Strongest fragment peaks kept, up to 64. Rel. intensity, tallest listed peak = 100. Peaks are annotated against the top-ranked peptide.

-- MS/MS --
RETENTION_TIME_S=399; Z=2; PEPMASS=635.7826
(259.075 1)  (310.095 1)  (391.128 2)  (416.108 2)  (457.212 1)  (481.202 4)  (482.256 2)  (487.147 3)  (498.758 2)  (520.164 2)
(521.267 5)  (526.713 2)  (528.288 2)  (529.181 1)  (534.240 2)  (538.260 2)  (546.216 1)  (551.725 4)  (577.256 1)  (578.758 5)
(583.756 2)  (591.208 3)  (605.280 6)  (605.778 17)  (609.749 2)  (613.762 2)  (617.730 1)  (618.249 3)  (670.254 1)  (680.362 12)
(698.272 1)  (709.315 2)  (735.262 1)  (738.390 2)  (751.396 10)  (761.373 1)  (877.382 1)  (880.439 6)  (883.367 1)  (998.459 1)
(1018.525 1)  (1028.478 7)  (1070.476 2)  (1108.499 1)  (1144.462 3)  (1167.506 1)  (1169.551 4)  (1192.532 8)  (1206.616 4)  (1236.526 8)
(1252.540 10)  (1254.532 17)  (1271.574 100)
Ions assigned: y4 = 482.256; y6 = 680.362; y7 = 751.396; y8 = 880.439; y10^2 = 578.758; b3 = 391.128; b4 = 520.164; b5 = 591.208; b6-18 = 670.254
Proposed peptides:
#1 NEM[Oxidation]EAPTTAYK (prob. 75%)

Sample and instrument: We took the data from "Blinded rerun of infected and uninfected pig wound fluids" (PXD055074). The sample was prepared from Sus scrofa domesticus. Recorded for this sample: material: wound fluid from dressing; time: 24 hours post infection (day 1); extract: endogenous peptides (30 kDa filtrate). The peptides result from digestion with trypsin. Analysis was carried out on timsTOF HT.